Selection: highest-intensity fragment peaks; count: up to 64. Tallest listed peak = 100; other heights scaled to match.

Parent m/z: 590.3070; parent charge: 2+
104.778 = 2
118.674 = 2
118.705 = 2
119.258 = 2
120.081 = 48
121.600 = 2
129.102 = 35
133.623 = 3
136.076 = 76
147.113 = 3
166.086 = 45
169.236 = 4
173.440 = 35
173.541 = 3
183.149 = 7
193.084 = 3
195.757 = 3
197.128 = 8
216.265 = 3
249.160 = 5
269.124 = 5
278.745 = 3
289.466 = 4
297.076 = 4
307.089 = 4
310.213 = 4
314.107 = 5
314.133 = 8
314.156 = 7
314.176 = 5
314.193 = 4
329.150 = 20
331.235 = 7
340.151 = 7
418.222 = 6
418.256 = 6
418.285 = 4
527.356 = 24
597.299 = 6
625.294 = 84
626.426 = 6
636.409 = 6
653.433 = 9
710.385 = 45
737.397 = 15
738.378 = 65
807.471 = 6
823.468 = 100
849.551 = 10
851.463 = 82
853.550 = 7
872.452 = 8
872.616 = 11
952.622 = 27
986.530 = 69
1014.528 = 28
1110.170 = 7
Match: (-17.03)-QEVERILYF (98%)
Elemental formula: C56H82N12O16; Calculated monoisotopic mass: 1178.5972 Da; Error: +1.9 ppm; Explained intensity: 67%; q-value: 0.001; Taxon: Homo sapiens; Precursor neutral mass: 1178.599 Da; Order taken from the database: Q1-V3, E4-R5
Peaks accounted for: immonium F at 120.081, immonium Y at 136.076, y1+ at 166.086, y2+ at 329.150, b3+ at 340.151, a5+ at 597.299, b5+ at 625.294, a6+ at 710.385, b6+ at 738.378, a7+ at 823.468, b7+ at 851.463, a8+ at 986.530, b8+ at 1014.528
Probable co-eluting peptide: KVVNIVPVIAK (2+), giving y1+ at 147.113, y3+ at 331.235, y5+ at 527.356, y6+ at 626.426, b6+ at 653.433, b8+ at 849.551, y8+ at 853.550, y9+ at 952.622

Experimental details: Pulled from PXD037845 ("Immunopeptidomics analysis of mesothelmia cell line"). Organism(s): Homo sapiens. Sample preparation did not include digestion with a protease. Acquisition was done on Orbitrap Fusion.